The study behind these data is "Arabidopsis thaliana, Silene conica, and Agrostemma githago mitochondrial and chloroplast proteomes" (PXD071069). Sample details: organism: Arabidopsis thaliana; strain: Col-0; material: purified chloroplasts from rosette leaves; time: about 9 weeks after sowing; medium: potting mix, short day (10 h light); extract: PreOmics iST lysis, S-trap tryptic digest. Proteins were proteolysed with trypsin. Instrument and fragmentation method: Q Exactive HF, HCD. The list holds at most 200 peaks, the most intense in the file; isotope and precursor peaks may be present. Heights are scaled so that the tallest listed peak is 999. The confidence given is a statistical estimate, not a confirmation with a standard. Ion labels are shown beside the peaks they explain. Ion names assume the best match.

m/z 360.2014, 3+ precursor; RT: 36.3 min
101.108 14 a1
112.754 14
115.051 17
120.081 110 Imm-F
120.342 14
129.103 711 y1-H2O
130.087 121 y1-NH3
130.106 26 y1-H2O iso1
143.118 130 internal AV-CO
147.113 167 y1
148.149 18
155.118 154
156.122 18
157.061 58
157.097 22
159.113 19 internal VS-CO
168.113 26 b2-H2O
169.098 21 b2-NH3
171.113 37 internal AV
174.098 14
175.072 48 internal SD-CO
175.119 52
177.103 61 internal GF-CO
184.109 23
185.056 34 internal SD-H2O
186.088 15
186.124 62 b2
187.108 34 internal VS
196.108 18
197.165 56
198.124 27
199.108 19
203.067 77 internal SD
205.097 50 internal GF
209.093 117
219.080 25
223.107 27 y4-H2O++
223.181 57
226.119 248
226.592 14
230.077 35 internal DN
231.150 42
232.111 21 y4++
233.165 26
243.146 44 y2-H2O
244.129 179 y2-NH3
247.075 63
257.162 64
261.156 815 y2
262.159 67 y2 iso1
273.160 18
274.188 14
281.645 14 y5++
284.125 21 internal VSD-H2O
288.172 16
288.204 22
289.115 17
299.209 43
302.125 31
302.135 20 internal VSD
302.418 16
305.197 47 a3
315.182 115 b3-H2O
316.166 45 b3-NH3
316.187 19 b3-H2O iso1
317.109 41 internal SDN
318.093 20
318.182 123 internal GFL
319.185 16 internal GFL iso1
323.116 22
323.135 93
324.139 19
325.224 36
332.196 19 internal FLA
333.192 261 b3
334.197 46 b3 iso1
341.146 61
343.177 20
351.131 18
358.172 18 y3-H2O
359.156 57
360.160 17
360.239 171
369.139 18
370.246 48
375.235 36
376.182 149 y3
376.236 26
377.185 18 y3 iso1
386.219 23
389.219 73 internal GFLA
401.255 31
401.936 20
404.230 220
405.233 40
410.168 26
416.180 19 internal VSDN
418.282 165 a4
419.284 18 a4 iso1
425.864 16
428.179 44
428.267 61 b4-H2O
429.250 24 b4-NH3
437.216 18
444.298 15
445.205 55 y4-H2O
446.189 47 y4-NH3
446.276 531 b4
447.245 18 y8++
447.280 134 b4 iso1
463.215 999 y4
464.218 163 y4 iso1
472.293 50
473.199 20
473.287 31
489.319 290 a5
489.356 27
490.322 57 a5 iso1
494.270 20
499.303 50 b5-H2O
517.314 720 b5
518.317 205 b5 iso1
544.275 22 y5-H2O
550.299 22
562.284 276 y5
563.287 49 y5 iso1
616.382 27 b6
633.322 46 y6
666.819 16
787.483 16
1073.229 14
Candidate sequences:
1) KGFLAVSDNK, very strong
Mods: none
Formula: C48H79N13O15
Calculated mass: 1077.5819 Da
Mass error: +0.5 ppm
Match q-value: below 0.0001
Order not shown by the fragments: K1-G2